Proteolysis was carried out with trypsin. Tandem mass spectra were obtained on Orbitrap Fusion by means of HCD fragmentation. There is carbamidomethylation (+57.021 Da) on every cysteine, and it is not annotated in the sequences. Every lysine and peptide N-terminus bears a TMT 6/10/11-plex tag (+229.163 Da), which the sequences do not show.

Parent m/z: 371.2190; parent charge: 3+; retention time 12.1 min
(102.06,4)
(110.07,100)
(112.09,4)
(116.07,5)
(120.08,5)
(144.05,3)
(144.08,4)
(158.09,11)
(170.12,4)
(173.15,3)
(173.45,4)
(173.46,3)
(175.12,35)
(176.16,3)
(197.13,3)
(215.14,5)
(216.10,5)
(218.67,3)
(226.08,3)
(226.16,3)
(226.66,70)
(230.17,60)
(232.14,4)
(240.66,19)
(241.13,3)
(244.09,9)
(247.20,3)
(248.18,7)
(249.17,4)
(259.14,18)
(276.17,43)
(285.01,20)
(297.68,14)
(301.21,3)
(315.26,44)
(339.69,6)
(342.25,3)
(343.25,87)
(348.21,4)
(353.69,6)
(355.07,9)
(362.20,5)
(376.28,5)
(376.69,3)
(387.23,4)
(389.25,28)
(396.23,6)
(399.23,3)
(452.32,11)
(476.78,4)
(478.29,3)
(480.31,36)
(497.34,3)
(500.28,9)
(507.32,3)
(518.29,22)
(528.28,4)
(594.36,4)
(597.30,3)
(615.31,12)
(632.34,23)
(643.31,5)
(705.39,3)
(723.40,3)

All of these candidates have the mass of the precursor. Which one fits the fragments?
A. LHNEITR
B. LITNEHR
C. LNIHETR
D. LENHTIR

A

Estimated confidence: confident
Fragment assignments:
175.12	y1
276.17	y2
389.25	y3
518.29	y4
632.34	y5
343.25	b1
480.31	b2
240.66	b2^2
594.36	b3
297.68	b3^2
723.40	b4
362.20	b4^2
158.09	y1-17
259.14	y2-17
500.28	y4-18
615.31	y5-17
376.69	y6-17^2
705.39	b4-18
353.69	b4-17^2
315.26	a1
452.32	a2
197.13	internal-IT-18
215.14	internal-IT
216.10	internal-NE-28
226.08	internal-NE-18
244.09	internal-NE
102.06	imm E
110.07	imm H
112.09	imm R-17
230.17	whole tag